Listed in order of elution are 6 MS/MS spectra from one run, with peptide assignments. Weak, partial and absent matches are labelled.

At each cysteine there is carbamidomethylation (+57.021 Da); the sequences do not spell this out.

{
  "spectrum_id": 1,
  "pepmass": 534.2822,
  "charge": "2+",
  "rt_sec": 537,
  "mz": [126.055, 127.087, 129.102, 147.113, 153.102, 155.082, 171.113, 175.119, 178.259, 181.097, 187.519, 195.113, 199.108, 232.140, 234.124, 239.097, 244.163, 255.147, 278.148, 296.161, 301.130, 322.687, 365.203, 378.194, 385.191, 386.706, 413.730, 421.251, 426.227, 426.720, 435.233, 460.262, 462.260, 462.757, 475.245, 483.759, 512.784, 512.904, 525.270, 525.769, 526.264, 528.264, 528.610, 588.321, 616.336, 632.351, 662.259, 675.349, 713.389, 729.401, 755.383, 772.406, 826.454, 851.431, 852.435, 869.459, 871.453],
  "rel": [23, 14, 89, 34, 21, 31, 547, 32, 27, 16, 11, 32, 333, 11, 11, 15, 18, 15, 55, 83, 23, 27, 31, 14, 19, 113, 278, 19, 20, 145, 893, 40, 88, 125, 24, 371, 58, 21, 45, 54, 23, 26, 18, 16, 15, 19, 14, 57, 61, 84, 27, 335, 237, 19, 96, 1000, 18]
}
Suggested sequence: TPPPSQGK(carb)GR (very likely, 85%)
Modifications: carbamylation on K8
Precursor error: -2.0 ppm
Source protein: Isoform 4 of Myelin basic protein (Mbp, P04370-4)
Residues: 122-131
Matched peaks: 175.119 is y1; 232.140 is y2; 460.262 is y4; 588.321 is y5; 675.349 is y6; 772.406 is y7; 386.706 is y7^2; 869.459 is y8; 435.233 is y8^2; 483.759 is y9^2; 199.108 is b2; 296.161 is b3; 755.383 is y7-NH3; 378.194 is y7-NH3^2; 852.435 is y8-NH3; 426.227 is y8-H2O^2; 426.720 is y8-NH3^2; 475.245 is y9-NH3^2; 181.097 is b2-H2O; 278.148 is b3-H2O; 171.113 is a2; 525.769 is parent-NH3^2; 195.113 is internal PP

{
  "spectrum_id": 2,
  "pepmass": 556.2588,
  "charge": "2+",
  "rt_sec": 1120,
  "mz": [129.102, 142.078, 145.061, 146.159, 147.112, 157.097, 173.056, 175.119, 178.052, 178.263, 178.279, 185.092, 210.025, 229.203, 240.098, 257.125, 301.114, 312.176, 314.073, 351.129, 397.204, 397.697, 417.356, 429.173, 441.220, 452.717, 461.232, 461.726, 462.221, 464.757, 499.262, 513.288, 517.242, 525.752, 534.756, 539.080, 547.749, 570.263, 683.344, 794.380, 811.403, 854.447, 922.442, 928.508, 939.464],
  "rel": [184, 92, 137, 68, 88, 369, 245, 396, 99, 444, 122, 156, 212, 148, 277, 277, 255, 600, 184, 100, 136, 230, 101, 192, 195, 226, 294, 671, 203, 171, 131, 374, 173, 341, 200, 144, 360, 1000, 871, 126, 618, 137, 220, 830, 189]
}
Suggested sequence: (carb)-EQQIEEHR (very likely, 90%)
Modifications: carbamylation on the N-terminus
Precursor error: -2.1 ppm
Source protein: Drebrin (Dbn1, Q9QXS6)
Residues: 229-236
Matched peaks: 175.119 is y1; 312.176 is y2; 441.220 is y3; 570.263 is y4; 683.344 is y5; 811.403 is y6; 939.464 is y7; 173.056 is b1; 301.114 is b2; 429.173 is b3; 794.380 is y6-NH3; 397.204 is y6-H2O^2; 397.697 is y6-NH3^2; 922.442 is y7-NH3; 461.232 is y7-H2O^2; 461.726 is y7-NH3^2; 145.061 is a1; 547.749 is parent-NH3^2; 257.125 is internal QQ

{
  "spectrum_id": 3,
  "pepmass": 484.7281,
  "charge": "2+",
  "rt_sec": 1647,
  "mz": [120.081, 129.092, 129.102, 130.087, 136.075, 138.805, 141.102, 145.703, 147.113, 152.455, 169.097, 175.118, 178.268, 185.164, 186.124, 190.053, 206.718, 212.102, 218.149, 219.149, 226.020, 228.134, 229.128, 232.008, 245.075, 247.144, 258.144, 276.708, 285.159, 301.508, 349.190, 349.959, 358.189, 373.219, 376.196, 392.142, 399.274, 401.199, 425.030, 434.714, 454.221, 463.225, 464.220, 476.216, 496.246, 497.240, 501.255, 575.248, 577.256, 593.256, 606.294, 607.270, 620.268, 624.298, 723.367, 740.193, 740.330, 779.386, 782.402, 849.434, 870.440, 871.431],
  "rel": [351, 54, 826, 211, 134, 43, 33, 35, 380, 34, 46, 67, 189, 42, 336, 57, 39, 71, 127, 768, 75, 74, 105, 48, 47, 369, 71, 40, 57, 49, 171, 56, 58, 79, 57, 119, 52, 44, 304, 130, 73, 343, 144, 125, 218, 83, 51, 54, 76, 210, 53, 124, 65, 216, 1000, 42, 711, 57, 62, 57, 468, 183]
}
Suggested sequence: (carb)-GKFEDMAK (very likely, 85%)
Modifications: carbamylation on the N-terminus
Precursor error: -1.7 ppm
Matched peaks: 147.113 is y1; 218.149 is y2; 349.190 is y3; 464.220 is y4; 593.256 is y5; 740.330 is y6; 434.714 is y7^2; 229.128 is b2; 376.196 is b3; 620.268 is b5; 129.102 is y1-H2O; 130.087 is y1-NH3; 575.248 is y5-H2O; 212.102 is b2-NH3; 358.189 is b3-H2O; 476.216 is parent-NH3^2; 392.142 is internal FED; 120.081 is imm. F

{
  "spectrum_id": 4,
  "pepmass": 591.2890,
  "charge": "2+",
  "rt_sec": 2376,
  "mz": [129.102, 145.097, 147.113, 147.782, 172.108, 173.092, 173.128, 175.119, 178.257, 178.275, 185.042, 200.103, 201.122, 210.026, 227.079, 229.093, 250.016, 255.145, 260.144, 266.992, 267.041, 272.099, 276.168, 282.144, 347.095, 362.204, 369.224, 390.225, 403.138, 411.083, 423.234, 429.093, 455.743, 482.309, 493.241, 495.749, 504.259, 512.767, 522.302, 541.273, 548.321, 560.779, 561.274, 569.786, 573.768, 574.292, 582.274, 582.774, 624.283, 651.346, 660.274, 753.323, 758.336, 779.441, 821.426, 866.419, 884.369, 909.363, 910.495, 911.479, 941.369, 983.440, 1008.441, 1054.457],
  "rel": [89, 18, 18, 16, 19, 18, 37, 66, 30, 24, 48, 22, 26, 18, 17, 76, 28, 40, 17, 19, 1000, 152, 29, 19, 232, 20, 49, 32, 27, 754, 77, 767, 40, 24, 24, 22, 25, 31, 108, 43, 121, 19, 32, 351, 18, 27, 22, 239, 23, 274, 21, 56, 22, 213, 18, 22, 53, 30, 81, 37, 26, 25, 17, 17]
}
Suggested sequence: (carb)-GGNMKEVFTR (very likely, 85%)
Modifications: carbamylation on the N-terminus
Precursor error: -2.1 ppm
Source protein: Creatine kinase B-type (Ckb, Q04447)
Residues: 243-252
Matched peaks: 175.119 is y1; 276.168 is y2; 423.234 is y3; 522.302 is y4; 651.346 is y5; 779.441 is y6; 390.225 is y6^2; 455.743 is y7^2; 512.767 is y8^2; 541.273 is y9^2; 272.099 is b3; 403.138 is b4; 660.274 is b6; 504.259 is y8-NH3^2; 582.774 is parent-NH3^2

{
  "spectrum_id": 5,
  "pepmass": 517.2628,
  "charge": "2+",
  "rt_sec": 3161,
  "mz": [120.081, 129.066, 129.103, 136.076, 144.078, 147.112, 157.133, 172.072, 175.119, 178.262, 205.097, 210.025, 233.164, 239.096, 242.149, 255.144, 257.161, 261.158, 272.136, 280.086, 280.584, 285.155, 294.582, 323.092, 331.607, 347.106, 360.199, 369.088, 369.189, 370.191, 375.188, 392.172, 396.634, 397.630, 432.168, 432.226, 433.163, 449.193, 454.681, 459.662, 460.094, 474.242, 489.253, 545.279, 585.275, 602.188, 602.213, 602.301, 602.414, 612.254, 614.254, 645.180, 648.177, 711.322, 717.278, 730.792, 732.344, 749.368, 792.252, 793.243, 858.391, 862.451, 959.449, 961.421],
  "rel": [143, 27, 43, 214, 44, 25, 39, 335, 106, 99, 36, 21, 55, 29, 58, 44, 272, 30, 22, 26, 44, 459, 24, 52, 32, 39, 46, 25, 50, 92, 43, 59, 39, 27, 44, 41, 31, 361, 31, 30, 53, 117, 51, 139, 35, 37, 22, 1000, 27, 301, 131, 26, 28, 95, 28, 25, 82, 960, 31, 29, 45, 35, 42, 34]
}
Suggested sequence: (carb)-GALFGANANR (very likely, 90%)
Modifications: carbamylation on the N-terminus
Precursor error: +0.9 ppm
Source protein: V-type proton ATPase subunit E 1 (Atp6v1e1, P50518)
Residues: 213-222
Matched peaks: 175.119 is y1; 360.199 is y3; 474.242 is y4; 545.279 is y5; 602.301 is y6; 749.368 is y7; 375.188 is y7^2; 862.451 is y8; 172.072 is b2; 285.155 is b3; 432.226 is b4; 272.136 is y2-NH3; 585.275 is y6-NH3; 732.344 is y7-NH3; 144.078 is a2; 257.161 is a3; 129.066 is internal GA; 205.097 is internal FG; 233.164 is internal LF-CO; 261.158 is internal LF; 120.081 is imm. F

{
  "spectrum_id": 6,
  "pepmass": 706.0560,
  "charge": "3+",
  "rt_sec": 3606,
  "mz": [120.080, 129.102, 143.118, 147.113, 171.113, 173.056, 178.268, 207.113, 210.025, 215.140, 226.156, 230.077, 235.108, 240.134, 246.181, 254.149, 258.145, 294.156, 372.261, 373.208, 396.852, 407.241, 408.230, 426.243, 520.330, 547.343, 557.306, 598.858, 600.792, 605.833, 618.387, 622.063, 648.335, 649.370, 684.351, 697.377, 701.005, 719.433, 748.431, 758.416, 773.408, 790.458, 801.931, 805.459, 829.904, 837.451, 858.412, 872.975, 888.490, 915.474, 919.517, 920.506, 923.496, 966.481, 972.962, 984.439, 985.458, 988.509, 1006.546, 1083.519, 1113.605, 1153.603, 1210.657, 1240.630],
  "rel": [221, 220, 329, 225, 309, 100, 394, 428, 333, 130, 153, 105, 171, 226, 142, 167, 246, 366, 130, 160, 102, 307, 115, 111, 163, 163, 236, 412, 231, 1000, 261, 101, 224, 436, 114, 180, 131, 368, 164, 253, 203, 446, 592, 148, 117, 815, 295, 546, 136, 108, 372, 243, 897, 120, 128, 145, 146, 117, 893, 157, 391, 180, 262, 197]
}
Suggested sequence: (carb)-LHIIEVGTPPTGNQPFPKK (likely, 75%)
Matched peaks: 147.113 is y1; 372.261 is y3; 1113.605 is y10; 557.306 is y10^2; 1210.657 is y11; 605.833 is y11^2; 294.156 is b2; 407.241 is b3; 520.330 is b4; 649.370 is b5; 748.431 is b6; 805.459 is b7; 888.490 is b8-H2O; 129.102 is a1; 240.134 is internal VGT-H2O; 258.145 is internal VGT; 120.080 is imm. F

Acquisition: In terms of species, the sample is from Mus musculus. Conditions of this sample: material: brain; time: adult; extract: 80S ribosome (monosome) proteins. Peptides were generated by digestion with trypsin. Acquired on Orbitrap Fusion Lumos with HCD.